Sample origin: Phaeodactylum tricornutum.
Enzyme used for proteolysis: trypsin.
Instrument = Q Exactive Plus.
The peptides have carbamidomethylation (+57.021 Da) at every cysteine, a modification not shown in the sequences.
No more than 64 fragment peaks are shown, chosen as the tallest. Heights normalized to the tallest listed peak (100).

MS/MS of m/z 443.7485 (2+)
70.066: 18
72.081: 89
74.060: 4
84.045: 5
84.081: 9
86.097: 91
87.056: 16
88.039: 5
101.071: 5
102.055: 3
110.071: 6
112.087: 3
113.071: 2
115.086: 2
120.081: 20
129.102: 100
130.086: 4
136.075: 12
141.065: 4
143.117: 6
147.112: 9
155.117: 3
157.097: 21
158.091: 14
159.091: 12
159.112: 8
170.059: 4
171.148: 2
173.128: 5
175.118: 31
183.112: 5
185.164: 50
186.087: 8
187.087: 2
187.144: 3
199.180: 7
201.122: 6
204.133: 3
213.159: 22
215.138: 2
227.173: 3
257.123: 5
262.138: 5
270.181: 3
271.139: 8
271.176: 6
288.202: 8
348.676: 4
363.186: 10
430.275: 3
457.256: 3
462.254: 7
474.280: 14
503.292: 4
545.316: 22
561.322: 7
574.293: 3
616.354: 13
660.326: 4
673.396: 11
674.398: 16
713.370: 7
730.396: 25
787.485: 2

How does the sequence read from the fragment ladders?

The 2+ precursor ion, m/z 443.7485, has neutral mass 885.482 Da.

Reading from the C-terminal end, the y series starts at water plus a proton (19.018):
y1 175.118: +156.100 = R
y2 288.202: +113.084 = L/I
y3 474.280: +186.078 = W
y4 545.316: +71.036 = A
y5 616.354: +71.038 = A
y6 730.396: +114.042 = N
Whole peptide (MH+) minus the last y ion: 156.09 = a mass that would fit R, or G + V

The b series goes from the N-terminus, and its starting value is a proton (1.007):
b 157.097: +156.090 = a mass that would fit R, or G + V
b 271.139: +114.042 = N

Reading, N- to C-terminus: [gap 156.090]NAAWLR (unresolved stretches are given as masses). Read L as L or I.

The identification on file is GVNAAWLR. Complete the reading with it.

- GV: calculated 156.090, observed 156.090
The peptide's calculated mass is 885.482 Da.

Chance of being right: 99%
Ions assigned:
72.081: immonium V
86.097: immonium L/I
87.056: immonium N
112.087: immonium R-NH3
129.102: a2
157.097: b2
158.091: y1-NH3
159.091: immonium W
175.118: y1
186.087: internal NA
257.123: internal NAA
271.139: b3
271.176: y2-NH3
288.202: y2
457.256: y3-NH3
474.280: y3
545.316: y4
616.354: y5
713.370: y6-NH3
730.396: y6
Further peaks fit a co-eluting peptide: VLLVVTDK/2 at m/z 443.78, with y1 147.112, b2 213.159, y2 262.138, y3 363.186, y4 462.254, y5 561.322, y7 787.485